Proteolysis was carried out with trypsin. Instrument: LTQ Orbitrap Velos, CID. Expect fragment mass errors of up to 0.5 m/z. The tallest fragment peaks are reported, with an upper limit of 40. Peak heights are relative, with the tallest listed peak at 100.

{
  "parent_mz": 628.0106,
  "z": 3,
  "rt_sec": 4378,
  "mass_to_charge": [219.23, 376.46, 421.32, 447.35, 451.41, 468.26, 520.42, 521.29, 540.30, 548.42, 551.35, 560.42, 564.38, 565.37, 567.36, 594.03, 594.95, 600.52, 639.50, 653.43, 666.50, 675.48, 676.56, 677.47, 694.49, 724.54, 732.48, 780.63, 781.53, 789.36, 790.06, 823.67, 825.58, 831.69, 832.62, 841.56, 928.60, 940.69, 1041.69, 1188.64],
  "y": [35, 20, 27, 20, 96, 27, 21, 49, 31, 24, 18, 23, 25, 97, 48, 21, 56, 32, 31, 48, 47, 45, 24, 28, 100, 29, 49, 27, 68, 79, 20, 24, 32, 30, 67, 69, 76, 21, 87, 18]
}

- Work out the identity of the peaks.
  451.41 → y1
565.37 → y2
694.49 → y3
841.56 → y4
421.32 → y4^2+
551.35 → y6^2+
468.26 → b1
567.36 → b2
666.50 → b3
781.53 → b4
928.60 → b5
1041.69 → b6
521.29 → b6^2+
1188.64 → b7
594.95 → b7^2+
548.42 → y2-NH3
677.47 → y3-NH3

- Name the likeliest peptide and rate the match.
  [iTRAQ8plex]-YVVDFLM[Oxidation]ENK[iTRAQ8plex]
P(correct): 99%

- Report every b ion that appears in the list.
  b1, b2, b3, b4, b5, b6 and b7.

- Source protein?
  Translation initiation factor eIF2B subunit gamma (Eif2b3, P70541, Rattus norvegicus), residues 210 to 219.